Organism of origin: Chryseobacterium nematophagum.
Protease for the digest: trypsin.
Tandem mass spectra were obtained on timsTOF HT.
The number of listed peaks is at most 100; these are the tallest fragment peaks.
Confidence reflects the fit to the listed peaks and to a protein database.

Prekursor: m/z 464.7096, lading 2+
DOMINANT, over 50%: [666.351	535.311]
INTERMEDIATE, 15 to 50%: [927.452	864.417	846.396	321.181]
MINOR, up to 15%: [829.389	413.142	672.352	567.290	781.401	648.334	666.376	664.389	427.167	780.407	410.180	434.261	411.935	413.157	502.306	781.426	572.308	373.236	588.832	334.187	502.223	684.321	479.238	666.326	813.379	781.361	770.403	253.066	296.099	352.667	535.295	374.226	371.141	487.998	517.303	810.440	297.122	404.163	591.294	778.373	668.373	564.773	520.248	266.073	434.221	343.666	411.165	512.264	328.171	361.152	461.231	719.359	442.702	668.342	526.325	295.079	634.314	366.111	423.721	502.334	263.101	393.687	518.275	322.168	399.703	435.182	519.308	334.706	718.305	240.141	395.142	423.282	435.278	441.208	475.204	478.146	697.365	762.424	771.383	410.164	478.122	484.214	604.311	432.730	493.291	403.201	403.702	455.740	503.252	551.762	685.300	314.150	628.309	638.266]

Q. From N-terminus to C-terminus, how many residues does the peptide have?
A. Residues: 8.

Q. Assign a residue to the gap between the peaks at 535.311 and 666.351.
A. The interval measures 131.040 and matches methionine (M), residue mass 131.040.

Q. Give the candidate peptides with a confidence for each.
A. DM(+15.99)MTISSK, 95%

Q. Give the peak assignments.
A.
  321.181 y3
  366.111 a3
  434.261 y4
  517.303 y5-H2O
  518.275 y5-NH3
  535.311 y5
  648.334 y6-H2O
  666.351 y6
  813.379 y7

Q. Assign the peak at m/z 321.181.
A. m/z 321.181 is due to y3, that is, the last 3 residues (SSK), charge 1+.

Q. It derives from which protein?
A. T9SS C-terminal target domain-containing protein (D1632_17685, A0A3M7L5X6), residues 215 to 222 (shared; other genes: 2).

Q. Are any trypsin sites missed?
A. Missed sites: 0.